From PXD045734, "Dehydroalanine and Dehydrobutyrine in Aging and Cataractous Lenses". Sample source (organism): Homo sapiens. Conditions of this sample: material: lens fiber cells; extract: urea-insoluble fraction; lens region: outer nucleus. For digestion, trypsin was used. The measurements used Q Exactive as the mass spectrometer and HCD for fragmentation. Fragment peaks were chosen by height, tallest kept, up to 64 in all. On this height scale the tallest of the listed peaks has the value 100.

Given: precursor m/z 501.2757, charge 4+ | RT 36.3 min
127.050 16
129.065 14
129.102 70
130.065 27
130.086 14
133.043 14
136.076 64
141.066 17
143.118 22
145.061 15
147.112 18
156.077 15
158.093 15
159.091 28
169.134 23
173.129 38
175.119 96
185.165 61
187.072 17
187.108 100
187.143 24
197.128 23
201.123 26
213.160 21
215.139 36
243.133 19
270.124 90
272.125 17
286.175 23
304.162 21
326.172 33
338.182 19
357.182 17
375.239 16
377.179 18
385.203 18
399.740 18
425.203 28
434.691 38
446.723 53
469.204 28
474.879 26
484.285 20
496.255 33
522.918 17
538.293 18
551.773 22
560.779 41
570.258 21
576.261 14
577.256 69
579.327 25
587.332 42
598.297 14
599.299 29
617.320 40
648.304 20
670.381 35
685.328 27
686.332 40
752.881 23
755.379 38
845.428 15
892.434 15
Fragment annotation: 175.12 = y1 | 304.16 = y2 | 570.26 = y4 | 755.38 = y6 | 892.43 = y7 | 446.72 = y7²⁺ | 496.26 = y8²⁺ | 560.78 = y9²⁺ | 617.32 = y10²⁺ | 752.88 = y13²⁺ | 286.18 = b2 | 670.38 = b6 | 158.09 = y1-NH3 | 551.77 = y9-H2O²⁺ | 272.13 = GDV internal
Sequence: VK(cm)VLGDVIEVHGKHEER
Certainty: 0.70
Other possibilities: other (0.30)
Measured neutral mass: 2001.074 Da